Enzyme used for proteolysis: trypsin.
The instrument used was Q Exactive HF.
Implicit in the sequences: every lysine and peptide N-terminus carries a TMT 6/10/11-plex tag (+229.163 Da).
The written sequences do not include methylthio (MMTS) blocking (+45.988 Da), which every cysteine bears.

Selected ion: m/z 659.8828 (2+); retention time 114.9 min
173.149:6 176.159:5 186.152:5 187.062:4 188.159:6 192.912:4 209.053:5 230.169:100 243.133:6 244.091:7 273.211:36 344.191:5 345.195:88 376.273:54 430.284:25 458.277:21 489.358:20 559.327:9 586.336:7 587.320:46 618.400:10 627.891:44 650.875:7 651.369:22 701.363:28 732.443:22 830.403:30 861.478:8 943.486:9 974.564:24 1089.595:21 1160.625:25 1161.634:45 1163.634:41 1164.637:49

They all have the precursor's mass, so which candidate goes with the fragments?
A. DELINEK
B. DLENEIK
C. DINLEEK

Answer: B
The number of matched b and y ions is 6 for A, 12 for B and 6 for C.

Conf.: highly likely
Next best: DIENELK - less likely
Matched peaks, taking the likeliest candidate: intact tag = 230.169, internal LE = 243.133, internal EN = 244.091, b1 = 345.195, y1 = 376.273, a2 = 430.284, b2 = 458.277, y2 = 489.358, a3 = 559.327, b3 = 587.320, y3 = 618.400, precursor-H2O++ = 650.875, precursor-NH3++ = 651.369, b4 = 701.363, y4 = 732.443, b5 = 830.403, y5 = 861.478, b6 = 943.486, y6 = 974.564